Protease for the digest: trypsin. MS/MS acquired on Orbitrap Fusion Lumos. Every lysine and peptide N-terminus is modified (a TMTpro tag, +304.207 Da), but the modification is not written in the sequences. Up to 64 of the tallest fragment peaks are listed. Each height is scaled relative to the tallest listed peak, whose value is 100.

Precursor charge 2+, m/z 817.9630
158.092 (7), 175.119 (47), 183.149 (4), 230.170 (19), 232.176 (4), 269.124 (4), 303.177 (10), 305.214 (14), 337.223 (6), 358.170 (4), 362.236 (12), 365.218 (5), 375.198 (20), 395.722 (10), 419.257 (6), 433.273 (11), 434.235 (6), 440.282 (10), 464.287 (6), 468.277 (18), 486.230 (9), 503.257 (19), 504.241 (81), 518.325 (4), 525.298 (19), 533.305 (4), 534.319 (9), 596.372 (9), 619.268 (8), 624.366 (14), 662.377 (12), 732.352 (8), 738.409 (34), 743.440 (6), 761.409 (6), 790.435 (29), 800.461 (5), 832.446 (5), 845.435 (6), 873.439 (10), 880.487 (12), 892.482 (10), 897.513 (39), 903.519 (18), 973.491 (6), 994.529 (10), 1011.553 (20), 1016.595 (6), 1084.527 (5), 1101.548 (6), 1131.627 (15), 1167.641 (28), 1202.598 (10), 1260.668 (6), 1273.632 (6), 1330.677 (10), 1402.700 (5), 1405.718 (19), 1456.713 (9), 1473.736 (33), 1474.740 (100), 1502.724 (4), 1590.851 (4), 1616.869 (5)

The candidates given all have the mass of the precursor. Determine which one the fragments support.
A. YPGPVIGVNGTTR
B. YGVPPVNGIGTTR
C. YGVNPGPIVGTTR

Candidate C. Matching b and y ions: 4 for A, 7 for B and 13 for C.

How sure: high
What each peak is: y1 (175.12), y4 (434.24), y5 (533.31), y7 (743.44), y8 (800.46), y9 (897.51), y10 (1011.55), y12 (1167.64), b1 (468.28), b2 (525.30), b3 (624.37), b4 (738.41), b6 (892.48), y1-NH3 (158.09), y9-NH3 (880.49), y10-NH3 (994.53), a1 (440.28), a3 (596.37), int NPG (269.12), int PGPI (365.22), int PGPIV (464.29), intact tag (305.21)